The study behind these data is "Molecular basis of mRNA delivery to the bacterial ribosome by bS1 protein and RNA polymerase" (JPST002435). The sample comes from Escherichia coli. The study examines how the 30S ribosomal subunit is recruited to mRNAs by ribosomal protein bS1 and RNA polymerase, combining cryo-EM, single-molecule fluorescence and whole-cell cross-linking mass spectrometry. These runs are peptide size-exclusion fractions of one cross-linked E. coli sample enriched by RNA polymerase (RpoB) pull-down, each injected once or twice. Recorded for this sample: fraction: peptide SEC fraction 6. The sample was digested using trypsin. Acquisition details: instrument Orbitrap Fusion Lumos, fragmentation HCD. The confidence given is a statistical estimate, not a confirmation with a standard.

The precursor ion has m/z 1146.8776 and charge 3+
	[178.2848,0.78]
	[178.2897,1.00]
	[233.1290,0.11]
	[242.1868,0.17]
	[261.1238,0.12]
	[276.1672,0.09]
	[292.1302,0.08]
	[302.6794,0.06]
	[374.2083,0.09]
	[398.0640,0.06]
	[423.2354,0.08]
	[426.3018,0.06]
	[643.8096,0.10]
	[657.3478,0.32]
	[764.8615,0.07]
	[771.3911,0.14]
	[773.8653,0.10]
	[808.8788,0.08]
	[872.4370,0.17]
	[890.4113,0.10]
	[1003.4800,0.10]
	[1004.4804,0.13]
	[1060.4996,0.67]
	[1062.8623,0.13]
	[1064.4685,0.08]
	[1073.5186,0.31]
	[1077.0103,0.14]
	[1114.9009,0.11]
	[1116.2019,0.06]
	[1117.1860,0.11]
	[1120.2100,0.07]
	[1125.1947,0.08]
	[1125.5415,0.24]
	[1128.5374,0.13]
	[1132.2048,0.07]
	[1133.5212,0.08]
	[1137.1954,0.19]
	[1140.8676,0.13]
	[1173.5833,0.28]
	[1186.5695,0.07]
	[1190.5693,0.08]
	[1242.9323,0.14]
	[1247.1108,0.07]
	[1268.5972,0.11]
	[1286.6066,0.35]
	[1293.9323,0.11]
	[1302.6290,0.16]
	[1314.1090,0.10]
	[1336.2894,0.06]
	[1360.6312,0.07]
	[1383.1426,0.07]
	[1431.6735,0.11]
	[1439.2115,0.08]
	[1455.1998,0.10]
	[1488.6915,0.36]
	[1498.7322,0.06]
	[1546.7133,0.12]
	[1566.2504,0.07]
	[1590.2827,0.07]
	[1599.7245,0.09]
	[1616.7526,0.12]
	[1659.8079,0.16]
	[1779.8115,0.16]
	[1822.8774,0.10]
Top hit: M(ox)LAMVLHGMQGTPYIYQGEEIGMTNPHFTR
P(correct): 75%
Other possibilities: MLAM(ox)VLHGMQGTPYIYQGEEIGMTNPHFTR [25%]
From protein: Trehalose-6-phosphate hydrolase (treC, P28904)
Observed mass: 3437.611 Da
Fragment matches for the leading candidate: a2+ (233.1290), b2+ (261.1238), y2+ (276.1672), int. YQ (292.1302), int. PYI (374.2083), y3+ (423.2354), b12++ (643.8096), y5+ (657.3478), b14-H2O++ (764.8615), y6+ (771.3911), b14++ (773.8653), y14++ (808.8788), y7+ (872.4370), y15++ (890.4113), y8+ (1003.4800), b18++ (1004.4804), y9+ (1060.4996), y18++ (1077.0103), prec-CH4SO+++ (1125.5415), b10+ (1128.5374), b20++ (1133.5212), prec-H2O+++ (1140.8676), y10+ (1173.5833), b12-H2O+ (1268.5972), b12+ (1286.6066), y11+ (1302.6290), y23++ (1314.1090), y12+ (1431.6735), y13+ (1488.6915), b14+ (1546.7133), y14-NH3+ (1599.7245), y14+ (1616.7526), b15+ (1659.8079), y15+ (1779.8115), b16+ (1822.8774)